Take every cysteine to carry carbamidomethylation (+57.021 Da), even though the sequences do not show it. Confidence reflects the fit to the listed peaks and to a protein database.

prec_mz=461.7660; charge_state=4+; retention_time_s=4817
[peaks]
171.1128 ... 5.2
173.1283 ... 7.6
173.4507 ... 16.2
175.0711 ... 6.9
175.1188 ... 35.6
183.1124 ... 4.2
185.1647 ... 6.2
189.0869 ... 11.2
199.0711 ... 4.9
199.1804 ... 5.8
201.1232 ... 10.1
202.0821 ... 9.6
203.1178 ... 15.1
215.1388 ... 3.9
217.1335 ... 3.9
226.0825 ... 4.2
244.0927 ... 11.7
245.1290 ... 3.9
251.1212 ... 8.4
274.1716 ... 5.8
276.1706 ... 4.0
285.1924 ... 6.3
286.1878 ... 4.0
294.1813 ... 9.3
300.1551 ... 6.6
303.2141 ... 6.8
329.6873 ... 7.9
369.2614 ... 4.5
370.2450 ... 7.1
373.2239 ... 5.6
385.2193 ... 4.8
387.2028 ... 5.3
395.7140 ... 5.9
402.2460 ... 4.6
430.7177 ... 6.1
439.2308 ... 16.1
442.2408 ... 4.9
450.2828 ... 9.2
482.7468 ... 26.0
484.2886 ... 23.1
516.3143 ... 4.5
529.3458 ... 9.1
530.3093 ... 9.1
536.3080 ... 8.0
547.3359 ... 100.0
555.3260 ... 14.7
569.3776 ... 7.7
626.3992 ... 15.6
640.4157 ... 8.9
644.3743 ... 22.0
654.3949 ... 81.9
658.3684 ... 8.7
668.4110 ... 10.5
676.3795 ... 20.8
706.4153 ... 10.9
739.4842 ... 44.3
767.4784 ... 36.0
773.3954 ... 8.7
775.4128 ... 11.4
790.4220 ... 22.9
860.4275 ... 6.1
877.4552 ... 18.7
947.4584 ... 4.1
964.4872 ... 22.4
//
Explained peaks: 175.1188 = y1 +R; 303.2141 = y2 +K; 450.2828 = y3 +F; 547.3359 = y4 +P; 274.1716 = y4(2+); 676.3795 = y5 +E; 790.4220 = y6 +N; 395.7140 = y6(2+); 877.4552 = y7 +S; 439.2308 = y7(2+); 964.4872 = y8 +S; 482.7468 = y8(2+); 369.2614 = b3 +VLR; 484.2886 = b4 +D; 654.3949 = b6 +LG; 767.4784 = b7 +L; 286.1878 = y2-17; 217.1335 = y3-17(2+); 530.3093 = y4-17; 658.3684 = y5-18; 329.6873 = y5-18(2+); 773.3954 = y6-17; 387.2028 = y6-17(2+); 860.4275 = y7-17; 430.7177 = y7-17(2+); 947.4584 = y8-17; 185.1647 = a2; 626.3992 = a6; 739.4842 = a7; 171.1128 = internal LG; 173.1283 = internal LS-28; 175.0711 = internal SS; 183.1124 = internal LS-18; 201.1232 = internal LS; 202.0821 = internal SN; 226.0825 = internal NE-18; 244.0927 = internal NE; 245.1290 = internal PF; 276.1706 = internal FK; 373.2239 = internal PFK; 385.2193 = internal LRD; 442.2408 = internal RDLG
Assignment: VLRDLGLLSSNEPFKR, probability 99%
Modifications: none | Formula: C82H138N24O24 | Precursor error: +1.8 ppm | Explained intensity: 76% | Source protein: Leucine--tRNA ligase (leuS, Q8RIQ3) | Protein positions: 549-564 | Protein's organism: Fusobacterium nucleatum | Neutral mass: 1843.035 Da | Order not shown by the fragments: V1-R3, L5-G6

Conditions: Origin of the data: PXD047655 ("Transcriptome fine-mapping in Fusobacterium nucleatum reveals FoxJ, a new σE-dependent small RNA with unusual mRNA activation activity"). The sample comes from Fusobacterium nucleatum subsp. nucleatum ATCC 23726. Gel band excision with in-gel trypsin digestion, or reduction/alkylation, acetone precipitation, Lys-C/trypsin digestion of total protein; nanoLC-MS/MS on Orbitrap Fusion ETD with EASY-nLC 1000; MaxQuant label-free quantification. Sample details: strain: ATCC 23726; material: cells; genome: NZ_CP028109.1. Enzyme used for proteolysis: trypsin. Tandem mass spectra were obtained on Orbitrap Fusion by means of HCD fragmentation.